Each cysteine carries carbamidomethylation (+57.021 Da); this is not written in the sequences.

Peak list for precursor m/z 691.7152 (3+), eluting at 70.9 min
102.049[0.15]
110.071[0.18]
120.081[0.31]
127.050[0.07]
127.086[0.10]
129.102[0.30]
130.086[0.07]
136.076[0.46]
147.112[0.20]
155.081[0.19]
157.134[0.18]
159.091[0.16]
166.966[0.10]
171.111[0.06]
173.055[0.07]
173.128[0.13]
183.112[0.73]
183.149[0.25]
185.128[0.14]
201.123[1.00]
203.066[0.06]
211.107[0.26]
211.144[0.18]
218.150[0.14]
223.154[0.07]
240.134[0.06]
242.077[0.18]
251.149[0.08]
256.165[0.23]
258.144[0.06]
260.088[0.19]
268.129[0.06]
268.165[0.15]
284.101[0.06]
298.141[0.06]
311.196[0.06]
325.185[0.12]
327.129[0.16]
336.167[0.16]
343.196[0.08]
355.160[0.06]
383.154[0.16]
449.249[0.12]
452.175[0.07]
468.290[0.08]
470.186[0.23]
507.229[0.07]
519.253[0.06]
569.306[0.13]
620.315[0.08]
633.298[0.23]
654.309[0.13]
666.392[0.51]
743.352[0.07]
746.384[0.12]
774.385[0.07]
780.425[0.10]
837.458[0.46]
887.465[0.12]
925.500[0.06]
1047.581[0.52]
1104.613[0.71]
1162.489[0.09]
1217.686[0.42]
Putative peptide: EVGDSIAAILGPLGNPTHIAK
ID confidence: 99%
Runners-up: none found
Modified residues: none
Elemental formula: C92H153N25O29
Calculated mass: 2072.1266 Da
Error: -1.4 ppm
Cleavages seen: 10 of 20
Protein match: FAD-binding FR-type domain-containing protein (HMPREF9195_00910, A0AA87TF45)
Position in protein: 79-99
Measured neutral mass: 2072.124 Da
Order not shown by the fragments: E1-A8, P12-L13, P16-T17, H18-I19
Interpreted peaks: 147.112 (y1) | 218.150 (y2) | 468.290 (y4) | 666.392 (y6) | 780.425 (y7) | 837.458 (y8) | 1047.581 (y10) | 1104.613 (y11) | 1217.686 (y12) | 743.352 (b8) | 129.102 (y1-H2O) | 130.086 (y1-NH3) | 325.185 (y6-NH3^2) | 211.107 (b2-H2O) | 268.129 (b3-H2O) | 383.154 (b4-H2O) | 470.186 (b5-H2O) | 654.309 (b7-H2O) | 201.123 (a2) | 258.144 (a3) | 127.086 (internal GP-CO) | 155.081 (internal GP) | 157.134 (internal IA-CO) | 171.111 (internal LG) | 173.055 (internal GD) | 183.149 (internal PL-CO) | 185.128 (internal IA) | 203.066 (internal DS) | 211.144 (internal PL) | 223.154 (internal HI-CO) | 242.077 (internal GDS-H2O) | 251.149 (internal HI) | 256.165 (internal IAA) | 260.088 (internal GDS) | 268.165 (internal LGP) | 336.167 (internal PTH) | 343.196 (internal SIAA) | 449.249 (internal PTHI) | 110.071 (immonium H)

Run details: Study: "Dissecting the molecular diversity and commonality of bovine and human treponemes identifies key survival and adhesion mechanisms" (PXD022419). Recorded for this sample: material: cell pellet. Cleaved with trypsin. Instrument = Q Exactive.